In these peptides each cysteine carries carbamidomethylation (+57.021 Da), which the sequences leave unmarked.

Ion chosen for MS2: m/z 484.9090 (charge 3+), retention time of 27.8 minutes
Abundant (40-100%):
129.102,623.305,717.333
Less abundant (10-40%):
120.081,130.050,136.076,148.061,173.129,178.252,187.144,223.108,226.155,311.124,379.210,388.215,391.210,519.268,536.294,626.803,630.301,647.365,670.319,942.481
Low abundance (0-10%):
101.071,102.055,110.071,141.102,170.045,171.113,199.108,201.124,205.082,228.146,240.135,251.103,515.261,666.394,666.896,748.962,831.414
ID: ISFRPNDPKSYE
ID confidence: 90%
Modifications: none; Monoisotopic mass: 1451.7045 Da; Mass error: +0.5 ppm; Share of listed intensity explained: 34%; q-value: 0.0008; Protein match: Sodium/potassium-transporting ATPase subunit beta-1 (ATP1B1, P05026); Protein's organism: Homo sapiens; Residues the ladder does not order: F3-D7, P8-S10
Fragment ions:
y1: 148.06
y2: 311.12
y5: 623.31
y10^2+: 626.80
y11^2+: 670.32
b2: 201.12
y1-18: 130.05
a2: 173.13
int. SFR: 391.21
imm. E: 102.06
imm. F: 120.08
imm. Y: 136.08

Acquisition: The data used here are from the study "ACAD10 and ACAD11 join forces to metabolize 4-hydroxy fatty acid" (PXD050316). This one is from Homo sapiens. The peptides come from proteins digested with Glu-C. Data were collected with HCD fragmentation on Orbitrap Fusion Lumos.